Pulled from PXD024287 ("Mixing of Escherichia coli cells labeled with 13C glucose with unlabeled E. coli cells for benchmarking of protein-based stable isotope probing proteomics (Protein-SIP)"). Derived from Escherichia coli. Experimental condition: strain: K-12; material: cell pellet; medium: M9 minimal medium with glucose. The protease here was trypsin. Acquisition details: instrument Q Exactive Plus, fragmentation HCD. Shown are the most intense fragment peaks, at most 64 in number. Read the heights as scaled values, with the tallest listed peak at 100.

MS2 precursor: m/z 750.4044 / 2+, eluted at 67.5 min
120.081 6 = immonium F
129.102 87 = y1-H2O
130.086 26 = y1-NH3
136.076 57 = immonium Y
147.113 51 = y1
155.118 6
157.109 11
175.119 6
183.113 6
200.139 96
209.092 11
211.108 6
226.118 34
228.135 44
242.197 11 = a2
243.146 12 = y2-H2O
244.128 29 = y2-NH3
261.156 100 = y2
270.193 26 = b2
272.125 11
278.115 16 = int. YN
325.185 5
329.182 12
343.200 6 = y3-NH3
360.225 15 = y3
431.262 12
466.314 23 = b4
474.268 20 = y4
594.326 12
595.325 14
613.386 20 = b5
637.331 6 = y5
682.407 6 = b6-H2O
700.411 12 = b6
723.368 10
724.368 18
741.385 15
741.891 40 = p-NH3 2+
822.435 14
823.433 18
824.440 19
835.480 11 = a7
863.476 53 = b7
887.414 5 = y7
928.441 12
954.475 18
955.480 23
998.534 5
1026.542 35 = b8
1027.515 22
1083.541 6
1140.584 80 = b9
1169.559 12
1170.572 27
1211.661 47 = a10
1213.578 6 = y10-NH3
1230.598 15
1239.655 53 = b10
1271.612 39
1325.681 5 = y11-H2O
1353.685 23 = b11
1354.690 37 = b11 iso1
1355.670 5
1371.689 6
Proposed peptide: RIPVFSYYNVNK (confidence 99%)
Mods: none; Chemical formula: C71H106N18O18; Theoretical neutral mass: 1498.7932 Da; Backbone bonds with an ion: 9 of 11; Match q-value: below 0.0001; Source protein: Colicin I receptor (cirA, P17315); Organism: Escherichia coli; Precursor neutral mass: 1498.794 Da; Residues the ladder does not order: R1-I2, P3-V4
Likely interfering peptide: NLTSQMVEYGQVK/2 at m/z 748.87, with b2 228.135, b3 329.182, y4 431.262, y5 594.326, y6 723.368, y7 822.435